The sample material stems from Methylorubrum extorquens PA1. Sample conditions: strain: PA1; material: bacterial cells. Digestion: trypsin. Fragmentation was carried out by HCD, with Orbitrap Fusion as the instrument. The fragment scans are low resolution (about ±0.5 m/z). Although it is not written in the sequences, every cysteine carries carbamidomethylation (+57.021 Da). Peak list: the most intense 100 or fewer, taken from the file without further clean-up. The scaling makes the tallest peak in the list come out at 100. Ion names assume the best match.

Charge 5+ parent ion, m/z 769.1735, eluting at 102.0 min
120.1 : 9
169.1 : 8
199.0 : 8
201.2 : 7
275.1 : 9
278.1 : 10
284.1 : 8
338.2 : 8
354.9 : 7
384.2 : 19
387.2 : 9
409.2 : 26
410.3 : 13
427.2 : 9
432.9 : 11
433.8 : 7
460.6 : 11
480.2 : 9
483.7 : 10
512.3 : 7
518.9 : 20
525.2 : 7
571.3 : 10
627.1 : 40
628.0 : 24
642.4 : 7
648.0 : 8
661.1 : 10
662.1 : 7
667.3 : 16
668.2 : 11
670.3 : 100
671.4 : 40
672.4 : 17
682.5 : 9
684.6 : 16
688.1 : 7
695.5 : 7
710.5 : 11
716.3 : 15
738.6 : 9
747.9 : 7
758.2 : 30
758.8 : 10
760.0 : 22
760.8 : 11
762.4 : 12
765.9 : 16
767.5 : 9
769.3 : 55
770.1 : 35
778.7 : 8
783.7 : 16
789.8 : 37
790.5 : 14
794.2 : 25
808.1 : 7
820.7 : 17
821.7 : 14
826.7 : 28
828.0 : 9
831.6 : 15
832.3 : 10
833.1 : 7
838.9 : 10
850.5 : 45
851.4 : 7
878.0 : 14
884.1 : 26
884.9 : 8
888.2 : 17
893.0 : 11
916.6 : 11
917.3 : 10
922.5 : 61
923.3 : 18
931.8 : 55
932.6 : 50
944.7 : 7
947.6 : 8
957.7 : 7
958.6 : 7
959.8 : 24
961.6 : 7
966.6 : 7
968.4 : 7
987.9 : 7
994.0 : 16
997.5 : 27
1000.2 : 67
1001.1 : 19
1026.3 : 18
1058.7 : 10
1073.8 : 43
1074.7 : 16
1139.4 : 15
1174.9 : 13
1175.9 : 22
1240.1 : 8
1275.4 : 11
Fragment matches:
mz,ion
120.1,Imm-F
384.2,b7++ or y4-H2O
387.2,b3
432.9,b8++
518.9,y9++
627.1,y11++
642.4,a6
648.0,b12++
667.3,y17+++
670.3,b6
671.4,b6 13C
716.3,y18+++
747.9,b14++
758.2,y13++
760.0,y19+++
765.9,prec-H2O^5
783.7,b15++ or y20+++
831.6,y14++
850.5,y22+++
888.2,y15++
922.5,b17++ or y24+++
931.8,y16++
1000.2,y17++
1073.8,y18++
1139.4,y19++
1174.9,y20++
Candidate peptides: {"VMRPGEPPTLDTAEAMFHSLFFDSERYDLSAVGR": "99%"}
Modified residues: none | Matched intensity: 42% | Protein: DNA-directed RNA polymerase subunit beta (rpoB, A9W8N8) | Organism: Methylorubrum extorquens | Precursor neutral mass: 3840.831 Da | Residues the ladder does not order: V1-R3, P4-E6, T9-T12, A13-E14, F22-D23, S24-E25, R26-R34